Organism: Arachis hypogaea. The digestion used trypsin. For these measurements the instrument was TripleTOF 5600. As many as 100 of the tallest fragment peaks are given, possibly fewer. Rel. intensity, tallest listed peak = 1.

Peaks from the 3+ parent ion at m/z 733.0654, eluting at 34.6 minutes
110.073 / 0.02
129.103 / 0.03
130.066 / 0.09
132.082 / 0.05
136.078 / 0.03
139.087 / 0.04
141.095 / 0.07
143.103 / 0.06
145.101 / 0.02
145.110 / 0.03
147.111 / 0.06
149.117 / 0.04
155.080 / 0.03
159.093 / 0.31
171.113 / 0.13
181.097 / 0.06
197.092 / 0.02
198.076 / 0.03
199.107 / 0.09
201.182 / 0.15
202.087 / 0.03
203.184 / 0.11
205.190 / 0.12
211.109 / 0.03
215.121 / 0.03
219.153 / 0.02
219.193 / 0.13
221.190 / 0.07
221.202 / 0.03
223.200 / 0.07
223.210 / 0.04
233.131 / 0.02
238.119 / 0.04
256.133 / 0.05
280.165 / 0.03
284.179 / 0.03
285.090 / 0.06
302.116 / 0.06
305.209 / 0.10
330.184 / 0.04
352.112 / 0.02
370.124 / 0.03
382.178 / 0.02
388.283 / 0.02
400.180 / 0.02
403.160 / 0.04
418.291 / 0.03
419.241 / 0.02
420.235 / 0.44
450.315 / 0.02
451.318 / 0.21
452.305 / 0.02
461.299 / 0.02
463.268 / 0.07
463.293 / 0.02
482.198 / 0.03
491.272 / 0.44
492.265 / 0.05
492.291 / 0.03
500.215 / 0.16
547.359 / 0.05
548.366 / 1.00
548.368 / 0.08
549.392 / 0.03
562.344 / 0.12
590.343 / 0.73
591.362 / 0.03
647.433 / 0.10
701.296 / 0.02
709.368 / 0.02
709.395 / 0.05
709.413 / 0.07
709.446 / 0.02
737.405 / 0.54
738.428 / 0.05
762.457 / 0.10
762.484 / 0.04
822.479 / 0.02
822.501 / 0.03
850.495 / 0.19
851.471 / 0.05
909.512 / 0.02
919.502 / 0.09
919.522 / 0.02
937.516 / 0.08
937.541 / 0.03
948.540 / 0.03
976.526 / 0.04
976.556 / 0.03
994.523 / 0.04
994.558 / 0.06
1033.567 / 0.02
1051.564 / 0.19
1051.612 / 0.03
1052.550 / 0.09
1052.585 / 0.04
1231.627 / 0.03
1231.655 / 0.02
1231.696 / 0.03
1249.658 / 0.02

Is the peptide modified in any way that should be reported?
Yes. What should be reported: an iTRAQ 8-plex tag on the N-terminus and an iTRAQ 8-plex tag on K15.

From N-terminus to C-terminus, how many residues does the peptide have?
15 residues in total.

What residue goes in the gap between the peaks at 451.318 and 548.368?
Here the gap is 97.050, a match for proline (P) with its residue mass of 97.053.

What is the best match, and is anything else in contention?
(+304.21)-DAVFLSGGPTWDVPK(+304.21)
ID confidence: 99%

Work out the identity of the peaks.
int GP = 155.080, imm W = 159.093, int AV = 171.113, int PT-H2O = 181.097, int PT = 199.107, tag ion = 305.209, int TWD = 403.160, b1 = 420.235, y1 = 451.318, b2 = 491.272, y2 = 548.368, a3 = 562.344, b3 = 590.343, y3 = 647.433, a4 = 709.413, b4 = 737.405, y4 = 762.457, a5 = 822.501, b5 = 850.495, b6-H2O = 919.522, b6 = 937.541, y5 = 948.540, b7-H2O = 976.526, b7 = 994.558, b8-H2O = 1033.567, b8 = 1051.564, b10-H2O = 1231.655, b10 = 1249.658

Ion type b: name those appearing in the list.
b1, b2, b3, b4, b5, b6, b7, b8 and b10.

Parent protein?
Peroxidase (Ahy_Scaffold1g107154, A0A444WUN0), residues 127 to 141.

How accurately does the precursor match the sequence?
We calculate m/z 733.0753, so the error is -13.5 ppm.

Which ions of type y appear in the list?
y1, y2, y3, y4 and y5.